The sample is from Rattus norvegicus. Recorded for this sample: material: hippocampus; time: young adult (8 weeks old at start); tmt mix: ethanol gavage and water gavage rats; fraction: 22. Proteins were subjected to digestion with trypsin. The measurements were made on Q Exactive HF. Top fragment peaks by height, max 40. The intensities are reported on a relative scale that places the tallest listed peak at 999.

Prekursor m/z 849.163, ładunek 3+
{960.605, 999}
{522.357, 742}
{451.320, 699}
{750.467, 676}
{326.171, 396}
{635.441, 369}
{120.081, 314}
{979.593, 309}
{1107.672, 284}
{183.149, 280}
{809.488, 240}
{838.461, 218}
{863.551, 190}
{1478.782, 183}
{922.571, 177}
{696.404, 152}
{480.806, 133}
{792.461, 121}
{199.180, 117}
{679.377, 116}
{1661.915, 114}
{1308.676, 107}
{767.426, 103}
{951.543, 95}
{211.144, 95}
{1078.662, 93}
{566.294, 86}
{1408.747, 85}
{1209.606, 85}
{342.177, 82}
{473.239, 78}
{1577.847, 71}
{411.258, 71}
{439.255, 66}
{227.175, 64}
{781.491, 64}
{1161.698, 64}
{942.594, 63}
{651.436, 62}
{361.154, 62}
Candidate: LINGGIAGLIGVTC(+57.02)VFPIDLAK(+304.21), probability 0.99
Mods: carbamidomethylation on C14 and a TMTpro tag on K22 | Molecular formula: C111[13C]7H198N26[15N]2O31S | Bond coverage: 13 of 21 | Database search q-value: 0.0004 | Species: Rattus norvegicus | Stretches of unproven order: N3-G8, T13-V15
Peak identities: {"F immonium": 120.081, "int(PI-CO)": 183.149, "a2": 199.180, "int(PI)": 211.144, "b2": 227.175, "int(PID)": 326.171, "int(INGG)": 342.177, "int(VTC(+57.02))": 361.154, "int(PIDL)": 439.255, "y1": 451.320, "int(FPID)": 473.239, "y6^2": 480.806, "y2": 522.357, "y3": 635.441, "b8-NH3": 679.377, "b8": 696.404, "y4": 750.467, "a9": 781.491, "b9-NH3": 792.461, "b9": 809.488, "y5": 863.551, "b10": 922.571, "y6-H2O": 942.594, "y6": 960.605, "b11": 979.593, "b12": 1078.662, "y7": 1107.672, "b13-H2O": 1161.698}